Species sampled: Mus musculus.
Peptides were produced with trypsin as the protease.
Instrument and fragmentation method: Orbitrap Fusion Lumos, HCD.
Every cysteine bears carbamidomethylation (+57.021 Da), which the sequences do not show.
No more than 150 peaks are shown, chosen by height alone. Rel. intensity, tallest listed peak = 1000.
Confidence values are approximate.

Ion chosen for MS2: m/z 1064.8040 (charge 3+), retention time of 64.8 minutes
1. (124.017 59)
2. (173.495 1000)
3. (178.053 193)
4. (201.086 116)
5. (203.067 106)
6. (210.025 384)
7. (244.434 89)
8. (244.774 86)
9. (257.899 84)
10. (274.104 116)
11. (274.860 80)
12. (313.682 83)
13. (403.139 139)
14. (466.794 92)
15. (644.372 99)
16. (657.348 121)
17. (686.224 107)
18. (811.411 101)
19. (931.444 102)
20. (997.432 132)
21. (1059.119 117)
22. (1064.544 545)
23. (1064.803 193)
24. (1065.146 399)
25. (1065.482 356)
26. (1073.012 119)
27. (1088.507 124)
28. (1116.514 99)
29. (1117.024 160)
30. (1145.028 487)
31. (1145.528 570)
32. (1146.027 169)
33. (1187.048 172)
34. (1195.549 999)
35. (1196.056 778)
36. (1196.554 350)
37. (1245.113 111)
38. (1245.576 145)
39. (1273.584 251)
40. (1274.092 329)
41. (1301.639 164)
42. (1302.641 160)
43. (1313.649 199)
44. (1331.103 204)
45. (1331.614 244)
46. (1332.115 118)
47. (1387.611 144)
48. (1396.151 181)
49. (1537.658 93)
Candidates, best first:
- SDAEEDGVTGSQDEEDSKPKAEEDEILNR | probable, 90%
Modifications: none; Precursor error: +1.2 ppm; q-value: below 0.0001; From protein: Calnexin (Canx, P35564); Measured neutral mass: 3191.390 Da; Order not fixed by the main ion series: S1-D2, G7-V8, Q12-K18, P19-K20, A21-D24, E25-R29
Interpreted peaks:
201.086: int AE
203.067: b2
274.104: b3
313.682: y5-H2O++
403.139: b4
644.372: y5
657.348: y11++
686.224: b7-H2O
1059.119: parent-NH3+++
1064.803: parent+++
1065.146: parent+++ 13C
1065.482: parent+++ 13C2
1073.012: y18++
1088.507: y9
1116.514: y19++
1117.024: y19++ 13C
1145.028: y20++
1145.528: y20++ 13C
1146.027: y20++ 13C2
1187.048: y21-NH3++
1195.549: y21++
1196.056: y21++ 13C
1196.554: y21++ 13C2
1273.584: y23++
1274.092: y23++ 13C
1313.649: y11
1331.103: y24++
1331.614: y24++ 13C
1332.115: y24++ 13C2